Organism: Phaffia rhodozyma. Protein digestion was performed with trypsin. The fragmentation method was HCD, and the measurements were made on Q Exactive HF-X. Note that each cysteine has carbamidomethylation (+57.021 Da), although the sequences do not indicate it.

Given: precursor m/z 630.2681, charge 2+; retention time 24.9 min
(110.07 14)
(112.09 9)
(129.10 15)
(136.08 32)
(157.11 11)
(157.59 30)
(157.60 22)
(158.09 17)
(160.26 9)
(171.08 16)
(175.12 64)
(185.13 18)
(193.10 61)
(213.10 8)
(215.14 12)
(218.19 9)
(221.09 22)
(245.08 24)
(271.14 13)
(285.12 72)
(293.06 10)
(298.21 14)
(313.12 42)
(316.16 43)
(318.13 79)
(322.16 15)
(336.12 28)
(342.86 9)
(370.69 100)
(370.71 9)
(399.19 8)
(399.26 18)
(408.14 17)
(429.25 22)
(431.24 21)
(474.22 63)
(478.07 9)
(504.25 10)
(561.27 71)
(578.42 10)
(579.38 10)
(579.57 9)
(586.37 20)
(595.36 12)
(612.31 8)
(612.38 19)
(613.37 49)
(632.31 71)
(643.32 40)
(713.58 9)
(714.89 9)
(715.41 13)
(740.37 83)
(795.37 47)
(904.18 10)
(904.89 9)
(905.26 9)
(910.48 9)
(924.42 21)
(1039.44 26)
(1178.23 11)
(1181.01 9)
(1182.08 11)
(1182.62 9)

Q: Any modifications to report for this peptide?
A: None.

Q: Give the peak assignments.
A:
- 175.12: y1 +R
- 504.25: y4 +SNQ
- 561.27: y5 +G
- 632.31: y6 +A
- 795.37: y7 +Y
- 924.42: y8 +E
- 1039.44: y9 +D
- 221.09: b2 +GY
- 336.12: b3 +D
- 157.11: y1-H2O
- 158.09: y1-NH3
- 193.10: a2
- 408.14: int(YDE)
- 112.09: imm(R-NH3)
- 136.08: imm(Y)

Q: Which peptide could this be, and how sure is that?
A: GYDEYAGSNQR (99%)

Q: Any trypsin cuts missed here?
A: No missed cleavages.

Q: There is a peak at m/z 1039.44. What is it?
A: The annotation at m/z 1039.44 is y9, which stands for the last 9 residues (DEYAGSNQR), charge 1+.